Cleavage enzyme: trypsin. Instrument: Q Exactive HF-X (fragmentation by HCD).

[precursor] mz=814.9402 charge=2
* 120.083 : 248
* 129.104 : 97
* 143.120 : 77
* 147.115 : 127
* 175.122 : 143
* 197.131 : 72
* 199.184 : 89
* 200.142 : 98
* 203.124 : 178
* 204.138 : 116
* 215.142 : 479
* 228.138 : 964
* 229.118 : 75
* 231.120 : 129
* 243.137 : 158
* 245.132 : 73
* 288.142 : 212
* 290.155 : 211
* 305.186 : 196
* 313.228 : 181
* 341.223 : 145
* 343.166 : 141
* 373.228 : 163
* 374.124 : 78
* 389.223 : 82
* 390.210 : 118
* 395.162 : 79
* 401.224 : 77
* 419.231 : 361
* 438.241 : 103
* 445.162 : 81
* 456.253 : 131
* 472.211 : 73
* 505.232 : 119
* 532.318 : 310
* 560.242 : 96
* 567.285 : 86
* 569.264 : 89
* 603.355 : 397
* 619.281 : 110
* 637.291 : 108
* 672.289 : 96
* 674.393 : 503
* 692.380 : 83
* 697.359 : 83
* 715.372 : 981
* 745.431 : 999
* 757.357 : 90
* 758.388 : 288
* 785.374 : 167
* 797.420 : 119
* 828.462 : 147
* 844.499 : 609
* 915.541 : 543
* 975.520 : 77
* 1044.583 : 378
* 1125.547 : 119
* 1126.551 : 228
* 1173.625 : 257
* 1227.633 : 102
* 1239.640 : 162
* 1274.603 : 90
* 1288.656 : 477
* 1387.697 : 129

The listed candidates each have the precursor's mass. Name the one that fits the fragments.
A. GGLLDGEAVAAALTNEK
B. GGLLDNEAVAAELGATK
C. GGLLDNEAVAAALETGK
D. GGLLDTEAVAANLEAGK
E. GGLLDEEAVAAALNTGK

It is E, GGLLDEEAVAAALNTGK. b and y ions that find a matching peak: 7 for A, 6 for B, 8 for C, 7 for D and 17 for E.

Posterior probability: 99%
Assignments: y8 745.431 | b3 228.138 | y9 844.499 | y10 915.541 | y7 674.393 | y13 1288.656 | y6 603.355 | y11 1044.583 | y4 419.231 | y5 532.318 | y12 1173.625 | y3 305.186 | a4 313.228 | b8 785.374 | b4 341.223 | b5 456.253 | y1 147.115 | y2 204.138 | b5-H2O 438.241 | a3 200.142 | y1-H2O 129.104 | b6-H2O 567.285 | internal DEEA 445.162 | internal DEE 374.124 | y4-H2O 401.224